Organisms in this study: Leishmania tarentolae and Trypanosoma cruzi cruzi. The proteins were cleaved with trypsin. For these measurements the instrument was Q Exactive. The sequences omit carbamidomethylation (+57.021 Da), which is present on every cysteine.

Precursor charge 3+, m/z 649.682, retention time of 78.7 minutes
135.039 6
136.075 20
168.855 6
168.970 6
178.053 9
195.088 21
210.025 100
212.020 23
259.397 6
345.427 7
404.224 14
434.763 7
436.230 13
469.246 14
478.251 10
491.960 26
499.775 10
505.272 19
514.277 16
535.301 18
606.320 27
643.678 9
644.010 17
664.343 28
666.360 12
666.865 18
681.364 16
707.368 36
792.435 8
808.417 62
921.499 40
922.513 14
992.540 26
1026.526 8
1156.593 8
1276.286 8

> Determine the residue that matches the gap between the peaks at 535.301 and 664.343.
The step is 129.042; glutamate (E) has residue mass 129.043 and matches it.

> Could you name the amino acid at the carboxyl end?
Arginine, R.

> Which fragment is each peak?
y4 404.224, y5 505.272, y6 606.320, y7 707.368, y8 808.417, y9 921.499, y10 992.540, b2 195.088, b4 436.230, b5 535.301, b6 664.343, b7 792.435, b8 2+ 478.251, b9 1026.526, b8-H2O 2+ 469.246, precursor-H2O 3+ 643.678, precursor-NH3 3+ 644.010, imm Y 136.075

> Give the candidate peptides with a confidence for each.
* HGLQVEKYALTTTTGATR, probability 0.99

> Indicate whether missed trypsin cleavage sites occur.
1, C-terminal to K7.

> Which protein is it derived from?
Uncharacterized protein (ECC02_007868, A0A7J6XXK5, Trypanosoma cruzi), residues 120 to 137; number of other genes with the same peptide: 2.